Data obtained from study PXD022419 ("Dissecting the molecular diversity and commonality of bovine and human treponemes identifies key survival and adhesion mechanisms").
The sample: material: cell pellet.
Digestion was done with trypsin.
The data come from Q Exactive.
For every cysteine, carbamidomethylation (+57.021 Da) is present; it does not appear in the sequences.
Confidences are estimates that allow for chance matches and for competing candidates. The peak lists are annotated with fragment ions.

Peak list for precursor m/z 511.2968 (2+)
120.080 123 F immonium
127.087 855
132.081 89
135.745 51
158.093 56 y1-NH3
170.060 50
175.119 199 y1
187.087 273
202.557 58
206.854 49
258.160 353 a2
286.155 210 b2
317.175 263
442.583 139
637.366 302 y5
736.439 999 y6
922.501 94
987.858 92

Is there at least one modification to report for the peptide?
The answer is no.

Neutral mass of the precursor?
That works out to 1020.579 Da: (m/z − 1.00728) × 2.

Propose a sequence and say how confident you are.
VWVTTFLR
Conf.: 99%
Alternative assignments: nothing close

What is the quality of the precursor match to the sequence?
The calculated m/z comes out at 511.2951, for an error of +3.3 ppm.

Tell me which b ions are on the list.
b2.

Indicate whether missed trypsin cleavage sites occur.
No missed sites.